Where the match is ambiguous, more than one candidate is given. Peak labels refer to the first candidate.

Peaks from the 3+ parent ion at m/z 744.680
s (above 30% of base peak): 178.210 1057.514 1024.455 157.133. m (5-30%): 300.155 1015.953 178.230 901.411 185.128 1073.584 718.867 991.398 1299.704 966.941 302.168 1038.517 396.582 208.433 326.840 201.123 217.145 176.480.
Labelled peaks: a2 = 157.133, b2 = 185.128, b3 = 300.155, y11++ = 718.867, y15++ = 966.941, y16++ = 1024.455, y9 = 1057.514
Candidates, best first: {"ALDMSYDHK[+114.0429]PEDEVELAR": "fairly confident, 90%"}
Monoisotopic mass: 2231.0165 Da; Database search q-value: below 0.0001

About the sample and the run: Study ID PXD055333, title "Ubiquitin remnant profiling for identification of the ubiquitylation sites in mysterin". The sample analysed here came from Homo sapiens. The study maps ubiquitylation sites in the ubiquitin ligase mysterin by ubiquitin remnant (K-ε-GG) profiling. HEK293T cells transiently expressed FLAG-tagged wild-type mysterin or its RING finger, RZ finger, ATPase, or combined mutants, or an empty mock control, each in duplicate. The sample: strain: HEK293T; material: cells; genotype: mysterin RING finger mutant (H4014N) overexpression; extract: K-ε-GG ubiquitin remnant peptide enrichment. The enzyme used for digestion was trypsin. Fragmentation by HCD; spectra measured on Orbitrap Fusion Lumos.